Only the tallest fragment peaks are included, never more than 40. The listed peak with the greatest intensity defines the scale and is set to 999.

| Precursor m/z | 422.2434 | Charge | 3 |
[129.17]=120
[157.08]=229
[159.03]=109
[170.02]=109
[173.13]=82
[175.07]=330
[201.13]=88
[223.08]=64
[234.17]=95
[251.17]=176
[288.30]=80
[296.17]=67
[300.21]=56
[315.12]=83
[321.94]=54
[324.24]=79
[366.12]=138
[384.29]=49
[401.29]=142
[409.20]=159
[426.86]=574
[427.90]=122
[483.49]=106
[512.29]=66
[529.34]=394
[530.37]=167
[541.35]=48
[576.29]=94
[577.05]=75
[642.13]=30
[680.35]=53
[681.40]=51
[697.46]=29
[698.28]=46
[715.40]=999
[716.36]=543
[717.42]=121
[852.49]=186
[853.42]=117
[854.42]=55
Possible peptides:
#1 LADLHWQLLR [0.99]
Chemical formula: C59H93N17O14; Monoisotopic mass: 1263.7088 Da; Precursor mass error: -0.3 ppm; Share of listed intensity explained: 70%; Backbone bonds with an ion: 8 of 9; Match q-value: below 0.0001; Precursor neutral mass: 1263.708 Da; Residues whose order the peaks leave open: A2-D3
Peak annotations:
* 157.08 = y1-H2O or a2
* 159.03 = Imm-W
* 175.07 = y1
* 201.13 = y3 2+
* 288.30 = y2
* 300.21 = b3
* 384.29 = y3-NH3
* 401.29 = y3
* 426.86 = y6 2+
* 483.49 = y7 2+
* 512.29 = y4-NH3
* 529.34 = y4
* 530.37 = y4 iso1
* 576.29 = y9 2+
* 715.40 = y5
* 716.36 = y5 iso1
* 852.49 = y6
* 853.42 = y6 iso1

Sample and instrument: Organism of origin: Xenopus laevis. Sample conditions: material: egg extract; extract: biotinylated H3.3 N-terminal tail peptide pull-down, streptavidin beads. The digestion used trypsin. Spectra from Orbitrap Fusion, fragmentation method HCD. Fragment masses are of low resolution, good to about 0.5 m/z.